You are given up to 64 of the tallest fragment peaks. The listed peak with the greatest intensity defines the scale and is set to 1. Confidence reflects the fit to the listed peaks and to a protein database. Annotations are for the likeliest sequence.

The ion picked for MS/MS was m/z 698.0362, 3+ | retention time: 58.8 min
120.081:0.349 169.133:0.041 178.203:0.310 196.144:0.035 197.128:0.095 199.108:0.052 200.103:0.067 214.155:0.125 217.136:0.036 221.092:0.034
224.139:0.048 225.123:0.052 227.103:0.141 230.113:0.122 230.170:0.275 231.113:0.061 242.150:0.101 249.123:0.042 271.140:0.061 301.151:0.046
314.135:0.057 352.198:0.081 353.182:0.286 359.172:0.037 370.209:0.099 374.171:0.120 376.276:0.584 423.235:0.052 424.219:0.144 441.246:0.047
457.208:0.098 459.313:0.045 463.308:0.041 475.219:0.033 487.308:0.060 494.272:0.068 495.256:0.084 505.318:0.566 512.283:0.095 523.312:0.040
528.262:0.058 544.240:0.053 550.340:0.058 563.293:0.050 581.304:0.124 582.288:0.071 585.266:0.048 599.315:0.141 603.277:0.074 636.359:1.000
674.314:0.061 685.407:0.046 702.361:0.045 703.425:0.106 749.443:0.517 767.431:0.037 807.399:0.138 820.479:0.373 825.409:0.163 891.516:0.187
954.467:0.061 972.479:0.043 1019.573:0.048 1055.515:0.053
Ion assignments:
120.08	immonium F
199.11	int. PE-CO
200.10	int. QA
214.16	a2
224.14	b2-H2O
225.12	b2-NH3
227.10	int. PE
230.11	int. TQ
230.17	tag ion
231.11	int. FT-H2O
242.15	b2
249.12	int. FT
271.14	int. QAA
301.15	int. TQA
314.14	int. SPE
352.20	b3-H2O
353.18	b3-NH3
370.21	b3
374.17	int. PEF
376.28	y1
423.24	b4-H2O
424.22	b4-NH3
441.25	b4
475.22	int. PEFT
487.31	y2-H2O
494.27	b5-H2O
495.26	b5-NH3
505.32	y2
512.28	b5
581.30	b6-H2O
582.29	b6-NH3
599.32	b6
603.28	int. PEFTQ
636.36	y3
674.31	int. PEFTQA
749.44	y4
807.40	b8-H2O
820.48	y5
825.41	b8
891.52	y6
954.47	b9-H2O
972.48	b9
1019.57	y7
1055.52	b10-H2O
Hits:
#1 QLQAASPEFTQAAIMEK(+229.16), high, 99%
Theoretical neutral mass: 2091.0873 Da
Explained intensity: 84%
Bonds covered: 14 of 16
Organism: Mus musculus
Measured neutral mass: 2091.087 Da

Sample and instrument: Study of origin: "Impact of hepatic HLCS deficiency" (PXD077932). The biological source of the sample is Mus musculus. Study of how liver-specific loss of the biotin ligase Hlcs, which removes all biotin-dependent carboxylation, changes the liver proteome. Livers of 24 h fasted Hlcs floxed mice injected with eGFP (control) or iCre virus were pooled in one TMT 10-plex set and fractionated into 24 fractions. Conditions of this sample: run type: fraction series; material: liver; genotype: Hlcs floxed; time: 24 h fasted; tmt mix: eGFP-injected control and iCre-injected Hlcs liver knockout; fraction: 17. Proteolysis: trypsin. Recorded with HCD fragmentation (instrument: Orbitrap Fusion Lumos).